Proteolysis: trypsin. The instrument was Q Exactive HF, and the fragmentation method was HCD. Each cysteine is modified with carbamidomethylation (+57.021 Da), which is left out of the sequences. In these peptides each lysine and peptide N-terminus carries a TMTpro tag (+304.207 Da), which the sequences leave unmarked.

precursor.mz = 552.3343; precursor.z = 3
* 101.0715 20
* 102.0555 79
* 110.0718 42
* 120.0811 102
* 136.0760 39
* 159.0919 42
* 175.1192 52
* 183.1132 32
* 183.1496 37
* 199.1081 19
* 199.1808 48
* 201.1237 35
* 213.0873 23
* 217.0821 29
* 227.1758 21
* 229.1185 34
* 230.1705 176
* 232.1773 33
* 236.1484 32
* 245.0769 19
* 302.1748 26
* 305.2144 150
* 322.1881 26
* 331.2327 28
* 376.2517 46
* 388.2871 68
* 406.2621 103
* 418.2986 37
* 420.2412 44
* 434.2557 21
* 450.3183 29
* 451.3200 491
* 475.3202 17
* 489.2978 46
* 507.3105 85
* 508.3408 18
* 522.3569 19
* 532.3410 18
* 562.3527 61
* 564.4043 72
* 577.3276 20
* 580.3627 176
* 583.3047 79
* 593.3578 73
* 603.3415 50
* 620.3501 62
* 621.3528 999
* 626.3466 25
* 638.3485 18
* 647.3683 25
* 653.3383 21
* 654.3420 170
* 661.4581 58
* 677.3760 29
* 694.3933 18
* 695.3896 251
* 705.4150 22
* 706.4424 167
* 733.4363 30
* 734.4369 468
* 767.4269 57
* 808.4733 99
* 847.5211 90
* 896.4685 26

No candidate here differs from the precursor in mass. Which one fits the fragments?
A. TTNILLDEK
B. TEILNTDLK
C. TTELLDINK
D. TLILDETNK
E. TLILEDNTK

Candidate A, TTNILLDEK. b and y ions with a match: 9 for A, 3 for B, 3 for C, 2 for D and 2 for E.

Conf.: firm
Annotation:
| m/z | ion |
|---|---|
| 102.06 | imm. E |
| 199.18 | internal-IL-CO |
| 201.12 | internal-LD-CO |
| 217.08 | internal-DE-CO |
| 227.18 | internal-IL |
| 229.12 | internal-LD |
| 245.08 | internal-DE |
| 305.21 | intact tag |
| 406.26 | b1 |
| 451.32 | y1 |
| 489.30 | b2-H2O |
| 507.31 | b2 |
| 562.35 | y2-H2O |
| 580.36 | y2 |
| 593.36 | a3 |
| 603.34 | b3-H2O |
| 621.35 | b3 |
| 677.38 | y3-H2O |
| 695.39 | y3 |
| 706.44 | a4 |
| 734.44 | b4 |
| 808.47 | y4 |
| 847.52 | b5 |